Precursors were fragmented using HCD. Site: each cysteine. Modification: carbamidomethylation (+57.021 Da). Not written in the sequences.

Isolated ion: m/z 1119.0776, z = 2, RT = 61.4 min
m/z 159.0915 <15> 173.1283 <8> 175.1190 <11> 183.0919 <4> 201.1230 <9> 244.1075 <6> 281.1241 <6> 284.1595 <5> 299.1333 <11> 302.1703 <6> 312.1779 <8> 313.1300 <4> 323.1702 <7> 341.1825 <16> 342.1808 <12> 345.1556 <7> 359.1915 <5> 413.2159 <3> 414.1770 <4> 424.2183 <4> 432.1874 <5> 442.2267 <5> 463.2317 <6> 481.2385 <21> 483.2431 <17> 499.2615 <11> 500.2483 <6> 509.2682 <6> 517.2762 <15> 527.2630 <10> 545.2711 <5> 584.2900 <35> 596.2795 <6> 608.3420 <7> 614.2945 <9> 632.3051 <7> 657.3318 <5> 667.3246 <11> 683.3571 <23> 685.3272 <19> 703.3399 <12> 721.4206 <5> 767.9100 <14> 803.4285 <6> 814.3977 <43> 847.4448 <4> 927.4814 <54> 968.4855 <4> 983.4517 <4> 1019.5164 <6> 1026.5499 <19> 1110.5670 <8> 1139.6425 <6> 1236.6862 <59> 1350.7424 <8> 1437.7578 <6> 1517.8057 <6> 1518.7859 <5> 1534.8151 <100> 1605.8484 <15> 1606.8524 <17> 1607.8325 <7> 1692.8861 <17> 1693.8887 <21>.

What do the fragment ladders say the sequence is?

Precursor: m/z 1119.0776; charge: 2+; neutral mass: 2236.141 Da.

Take water plus a proton (19.018) as the start and read the y series from the C-terminus:
y1 175.1190: +156.1012 = R
y2 312.1779: +137.0589 = H
y4 483.2431: +171.0652 = maybe G + N; order not shown
y5 584.2900: +101.0469 = T
y6 683.3571: +99.0671 = V
y7 814.3977: +131.0406 = M
y8 927.4814: +113.0837 = L/I
y9 1026.5499: +99.0685 = V
y10 1139.6425: +113.0926 = L/I
y11 1236.6862: +97.0437 = P
y13 1437.7578: +201.0716 = maybe N + S; order not shown
y14 1534.8151: +97.0573 = P
y15 1605.8484: +71.0333 = A
y16 1692.8861: +87.0377 = S
Last y ion to MH+: 544.26 = an unassigned stretch

From the N-terminus, the b series, with one proton (1.007) as its origin:
b2 201.1230: +200.1157 = maybe L/I + S, or T + V; order not shown
b3 302.1703: +101.0473 = T
b4 359.1915: +57.0212 = G
b5 545.2711: +186.0796 = W
b6 632.3051: +87.0340 = S
b7 703.3399: +71.0348 = A

Together the steps give <gap 200.1157>TGWSAP<gap 201.0716>PLVLMVT<gap 171.0652>HR, with each open stretch written as its mass. Read L as L or I.

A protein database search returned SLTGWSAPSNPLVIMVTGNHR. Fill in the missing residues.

200.1157 = SL (calculated 200.116)
201.0716 = SN (calculated 201.075)
171.0652 = GN (calculated 171.064)
Whole peptide: calculated 2236.142 Da, measured 2236.141.

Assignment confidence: 99%
Assigned peaks:
159.09,imm W
173.13,a(2)
175.12,y(1)
201.12,b(2)
244.11,int. GW
281.12,int. PSN-H2O
284.16,b(3)-H2O
299.13,int. PSN
302.17,b(3)
312.18,y(2)
341.18,b(4)-H2O
345.16,int. TGW
359.19,b(4)
432.19,int. TGWS
483.24,y(4)
509.27,int. PSNPL
517.28,a(5)
527.26,b(5)-H2O
545.27,b(5)
584.29,y(5)
608.34,int. PSNPLV
614.29,b(6)-H2O
632.31,b(6)
683.36,y(6)
685.33,b(7)-H2O
703.34,b(7)
767.91,y(14)++
803.43,y(15)++
814.40,y(7)
927.48,y(8)
983.45,b(10)-H2O
1026.55,y(9)
1110.57,precursor-NH3++
1139.64,y(10)
1236.69,y(11)
1437.76,y(13)
1534.82,y(14)
1605.85,y(15)
1606.85,y(15) iso1
1692.89,y(16)
1693.89,y(16) iso1